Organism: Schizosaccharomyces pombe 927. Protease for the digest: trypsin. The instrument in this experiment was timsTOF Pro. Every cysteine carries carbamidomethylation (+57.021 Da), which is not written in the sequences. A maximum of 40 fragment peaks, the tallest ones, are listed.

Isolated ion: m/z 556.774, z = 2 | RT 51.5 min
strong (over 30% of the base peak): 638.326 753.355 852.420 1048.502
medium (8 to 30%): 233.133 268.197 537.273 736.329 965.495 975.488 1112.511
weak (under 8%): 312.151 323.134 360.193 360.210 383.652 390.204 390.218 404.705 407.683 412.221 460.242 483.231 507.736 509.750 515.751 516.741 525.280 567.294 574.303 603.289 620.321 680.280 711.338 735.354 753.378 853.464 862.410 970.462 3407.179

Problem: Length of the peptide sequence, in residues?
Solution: The peptide is 9 residues long.

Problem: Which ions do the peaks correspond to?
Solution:
a2: 233.13
b3: 360.19
y3: 390.20
y4: 537.27
y5-H2O: 620.32
y5: 638.33
y6-H2O: 735.35
y6-NH3: 736.33
y6: 753.36
y7: 852.42
y8: 965.50

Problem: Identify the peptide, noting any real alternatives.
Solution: {"M[Oxidation]IVDTFTNR": "99%"}